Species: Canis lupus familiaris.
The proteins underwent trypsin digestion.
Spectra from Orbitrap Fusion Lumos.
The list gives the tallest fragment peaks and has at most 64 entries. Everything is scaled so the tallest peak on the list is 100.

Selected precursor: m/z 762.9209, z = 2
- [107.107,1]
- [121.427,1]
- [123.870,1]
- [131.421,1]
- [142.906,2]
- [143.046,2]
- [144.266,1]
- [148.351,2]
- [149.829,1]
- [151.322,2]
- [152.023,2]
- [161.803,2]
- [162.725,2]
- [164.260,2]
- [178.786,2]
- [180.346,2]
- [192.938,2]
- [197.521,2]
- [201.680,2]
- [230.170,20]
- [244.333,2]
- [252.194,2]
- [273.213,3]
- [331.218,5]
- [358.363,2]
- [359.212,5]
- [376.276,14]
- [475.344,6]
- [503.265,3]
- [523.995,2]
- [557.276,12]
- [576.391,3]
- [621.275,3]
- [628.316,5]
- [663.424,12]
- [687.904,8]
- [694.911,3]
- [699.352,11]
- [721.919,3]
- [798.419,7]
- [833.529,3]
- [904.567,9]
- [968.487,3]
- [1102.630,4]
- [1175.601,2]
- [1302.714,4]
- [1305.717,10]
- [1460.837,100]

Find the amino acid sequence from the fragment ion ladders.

Precursor neutral mass is 1523.827 Da (m/z 762.9209, charge state 2+).

y ions in order from the C-terminus, measured from water plus a proton (19.018):
y1 376.276: +357.258 = K(+229.16)
y2 475.344: +99.068 = V
y3 576.391: +101.047 = T
y4 663.424: +87.033 = S
y6 833.529: +170.105 = maybe A + V, or G + L/I; order not shown
y7 904.567: +71.038 = A
Step from the final y ion to the whole peptide (MH+): 620.27 = an open gap

b series, read from the N-terminus, starting from a proton (1.007):
b1 359.212: +358.205 = E with the terminal +229.16
b3 621.275: +262.063 = maybe D + M(+15.99), or M + M; order not shown

Reading, N- to C-terminus: [+229.1629]-E[gap 262.063]A[gap 170.105]STVK[+229.1629] (unresolved stretches are given as masses).

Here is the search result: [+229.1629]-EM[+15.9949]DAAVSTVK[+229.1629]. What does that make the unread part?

Gap 262.063 -> M[+15.9949]D (262.062)
Gap 170.105 -> AV (170.106)
The peptide's calculated mass is 1523.827 Da.

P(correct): 99%
Interpreted peaks:
230.170: tag ion
331.218: a1
359.212: b1
376.276: y1
475.344: y2
557.276: b3-CH4SO
576.391: y3
621.275: b3
628.316: b4-CH4SO
663.424: y4
699.352: b5-CH4SO
798.419: b6-CH4SO
833.529: y6
904.567: y7
1102.630: y9-CH4SO